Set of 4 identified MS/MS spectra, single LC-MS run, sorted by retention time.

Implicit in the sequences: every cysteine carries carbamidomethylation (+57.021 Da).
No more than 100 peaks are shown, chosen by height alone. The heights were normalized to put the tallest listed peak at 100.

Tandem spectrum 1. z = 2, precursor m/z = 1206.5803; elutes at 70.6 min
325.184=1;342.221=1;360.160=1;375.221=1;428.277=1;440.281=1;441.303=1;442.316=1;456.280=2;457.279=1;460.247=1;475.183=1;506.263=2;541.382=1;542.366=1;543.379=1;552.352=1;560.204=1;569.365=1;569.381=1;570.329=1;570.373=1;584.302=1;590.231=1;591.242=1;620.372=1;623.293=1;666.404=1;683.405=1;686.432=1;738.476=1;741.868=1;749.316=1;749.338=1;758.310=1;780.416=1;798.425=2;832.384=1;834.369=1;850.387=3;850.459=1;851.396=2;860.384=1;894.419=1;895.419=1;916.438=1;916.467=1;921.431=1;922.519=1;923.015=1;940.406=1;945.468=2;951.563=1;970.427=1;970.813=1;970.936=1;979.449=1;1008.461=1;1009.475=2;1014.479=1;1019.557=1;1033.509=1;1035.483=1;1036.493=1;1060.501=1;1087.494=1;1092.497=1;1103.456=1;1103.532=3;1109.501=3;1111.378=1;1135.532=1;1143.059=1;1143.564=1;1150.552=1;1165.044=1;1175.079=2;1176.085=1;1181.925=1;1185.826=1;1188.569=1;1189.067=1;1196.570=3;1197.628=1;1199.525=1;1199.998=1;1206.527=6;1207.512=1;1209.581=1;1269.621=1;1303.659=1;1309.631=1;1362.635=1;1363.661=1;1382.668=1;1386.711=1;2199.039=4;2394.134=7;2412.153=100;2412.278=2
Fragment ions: 375.221 [y3], 506.263 [y4], 749.338 [y6], 850.387 [y7], 921.431 [y8], 1008.461 [y9], 1109.501 [y10], 1309.631 [y12], 1035.483 [y19++], 456.280 [b4], 569.365 [b5], 683.405 [b6], 798.425 [b7], 945.468 [b8], 1103.532 [b10], 1303.659 [b12], 832.384 [y7-H2O], 1092.497 [y10-NH3], 1362.635 [y13-H2O], 970.427 [y18-NH3++], 325.184 [b3-H2O], 780.416 [b7-H2O], 1014.479 [b9-H2O], 2412.153 [prec], 457.279 [b4 isotope], 851.396 [y7 isotope], 970.936 [y18-NH3++ isotope]
Likeliest peptide: LTQLINDM[Oxidation]SASITSATQDMVEK
P(correct): 90%
Mods: oxidation on M8 | Calculated mass: 2411.1560 Da | Precursor neutral mass: 2411.146 Da

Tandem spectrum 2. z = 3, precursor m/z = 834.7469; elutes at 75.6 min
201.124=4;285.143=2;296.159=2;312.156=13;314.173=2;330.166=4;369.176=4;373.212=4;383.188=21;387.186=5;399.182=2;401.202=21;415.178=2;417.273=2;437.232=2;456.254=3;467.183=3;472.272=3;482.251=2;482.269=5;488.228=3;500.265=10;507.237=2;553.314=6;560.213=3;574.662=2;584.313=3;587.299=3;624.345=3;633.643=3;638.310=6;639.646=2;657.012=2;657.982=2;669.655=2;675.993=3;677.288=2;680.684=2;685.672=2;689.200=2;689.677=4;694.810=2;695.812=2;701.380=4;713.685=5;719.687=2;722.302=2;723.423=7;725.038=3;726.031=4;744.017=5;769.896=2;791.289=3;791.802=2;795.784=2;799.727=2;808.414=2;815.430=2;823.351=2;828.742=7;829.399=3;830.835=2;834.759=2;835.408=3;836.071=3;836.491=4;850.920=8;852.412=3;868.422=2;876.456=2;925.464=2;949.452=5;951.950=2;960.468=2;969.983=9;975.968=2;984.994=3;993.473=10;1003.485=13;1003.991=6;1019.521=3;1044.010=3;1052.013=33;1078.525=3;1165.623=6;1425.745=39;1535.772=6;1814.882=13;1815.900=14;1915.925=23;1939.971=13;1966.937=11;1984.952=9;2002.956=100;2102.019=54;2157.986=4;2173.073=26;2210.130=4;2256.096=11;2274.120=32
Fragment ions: 553.314 [y4], 624.345 [y5], 723.423 [y6], 836.491 [y7], 1165.623 [y10], 1425.745 [y12], 850.920 [y14++], 1814.882 [y15], 1915.925 [y16], 2002.956 [y17], 2102.019 [y18], 2173.073 [y19], 2274.120 [y20], 330.166 [b3], 401.202 [b4], 500.265 [b5], 587.299 [b6], 1535.772 [y13-H2O], 949.452 [y16-H2O++], 1984.952 [y17-H2O], 993.473 [y17-NH3++], 1078.525 [y19-NH3++], 2256.096 [y20-H2O], 312.156 [b3-H2O], 383.188 [b4-H2O], 482.269 [b5-H2O], 201.124 [a2], 472.272 [a5], 828.742 [prec-H2O+++], 1815.900 [y15 isotope]
Likeliest peptide: DLTAVSTNM[Oxidation]QPYAEEIVAHLQR
P(correct): 99%
Mods: oxidation on M9 | Calculated mass: 2501.2220 Da | Precursor neutral mass: 2501.219 Da

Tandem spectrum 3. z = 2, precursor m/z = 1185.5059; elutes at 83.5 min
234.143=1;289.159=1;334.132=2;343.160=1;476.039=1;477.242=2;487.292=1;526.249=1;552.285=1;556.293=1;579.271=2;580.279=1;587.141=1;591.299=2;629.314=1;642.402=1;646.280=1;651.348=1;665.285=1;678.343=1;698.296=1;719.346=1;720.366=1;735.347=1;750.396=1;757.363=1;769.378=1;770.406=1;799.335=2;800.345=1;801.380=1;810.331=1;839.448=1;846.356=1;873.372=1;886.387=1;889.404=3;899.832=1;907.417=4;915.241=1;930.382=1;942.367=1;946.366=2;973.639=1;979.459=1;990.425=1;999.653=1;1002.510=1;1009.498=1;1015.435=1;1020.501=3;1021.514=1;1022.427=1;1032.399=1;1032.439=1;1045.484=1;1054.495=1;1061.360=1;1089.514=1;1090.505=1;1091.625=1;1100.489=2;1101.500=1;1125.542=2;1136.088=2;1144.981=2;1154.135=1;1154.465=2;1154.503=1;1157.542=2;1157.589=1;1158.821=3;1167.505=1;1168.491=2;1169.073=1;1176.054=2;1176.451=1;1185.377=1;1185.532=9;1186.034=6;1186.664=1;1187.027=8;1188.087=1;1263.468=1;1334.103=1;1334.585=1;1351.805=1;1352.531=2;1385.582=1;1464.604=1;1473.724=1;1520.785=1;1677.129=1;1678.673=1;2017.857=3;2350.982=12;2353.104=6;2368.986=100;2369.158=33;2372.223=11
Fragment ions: 289.159 [y3], 698.296 [y6], 799.335 [y7], 946.366 [y8], 1263.468 [y11], 579.271 [b5], 907.417 [b8], 1020.501 [b9], 334.132 [b3-H2O], 889.404 [b8-H2O], 1089.514 [b10-H2O], 1090.505 [b10-NH3], 580.279 [b5 isotope], 800.345 [y7 isotope]
Likeliest peptide: TSYNLNDVLSEMGM[Oxidation]TDM[Oxidation]FGGR
P(correct): 85%
Lower-ranked matches: TSYNLNDVLSEM[Oxidation]GMTDM[Oxidation]FGGR (prob. 5%)
Positional isomers that this scan does not fully resolve.
Mods: oxidation on M14 and oxidation on M17 | Calculated mass: 2368.9974 Da | Precursor neutral mass: 2368.997 Da

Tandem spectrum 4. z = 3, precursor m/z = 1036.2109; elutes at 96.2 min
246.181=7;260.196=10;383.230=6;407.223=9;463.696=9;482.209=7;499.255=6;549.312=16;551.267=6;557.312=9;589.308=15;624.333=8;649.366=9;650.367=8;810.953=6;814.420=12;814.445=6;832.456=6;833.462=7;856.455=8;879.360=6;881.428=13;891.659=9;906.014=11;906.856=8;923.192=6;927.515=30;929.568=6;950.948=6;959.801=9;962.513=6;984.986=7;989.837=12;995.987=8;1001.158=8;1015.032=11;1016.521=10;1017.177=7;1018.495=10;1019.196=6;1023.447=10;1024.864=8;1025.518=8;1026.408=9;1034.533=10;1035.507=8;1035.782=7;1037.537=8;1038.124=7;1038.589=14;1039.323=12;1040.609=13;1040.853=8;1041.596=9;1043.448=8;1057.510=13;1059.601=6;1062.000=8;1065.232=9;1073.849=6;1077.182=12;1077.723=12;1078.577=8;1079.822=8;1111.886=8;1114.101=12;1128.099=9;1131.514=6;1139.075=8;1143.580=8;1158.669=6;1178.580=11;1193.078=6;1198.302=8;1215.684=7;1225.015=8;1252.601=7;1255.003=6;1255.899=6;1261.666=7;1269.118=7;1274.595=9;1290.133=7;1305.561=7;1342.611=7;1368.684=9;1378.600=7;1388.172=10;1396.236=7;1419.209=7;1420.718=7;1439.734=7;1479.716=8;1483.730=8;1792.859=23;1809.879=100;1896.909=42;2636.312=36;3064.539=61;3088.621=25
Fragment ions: 260.196 [y2], 832.456 [y8], 1078.577 [y10], 589.308 [y11++], 1809.879 [y17], 1896.909 [y18], 814.420 [b9], 927.515 [b10], 1040.609 [b11], 814.445 [y8-H2O], 1792.859 [y17-NH3], 1439.734 [y29-H2O++], 624.333 [b7-H2O]
Likeliest peptide: LPGTATTATLIGLSPGSNYNVM[Oxidation]VEALMGALK
P(correct): 90%
Mods: oxidation on M22 | Calculated mass: 3105.6090 Da | Precursor neutral mass: 3105.611 Da

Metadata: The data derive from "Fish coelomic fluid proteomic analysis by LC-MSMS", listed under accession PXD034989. Protein digestion was performed with trypsin. For these measurements the instrument was timsTOF Pro.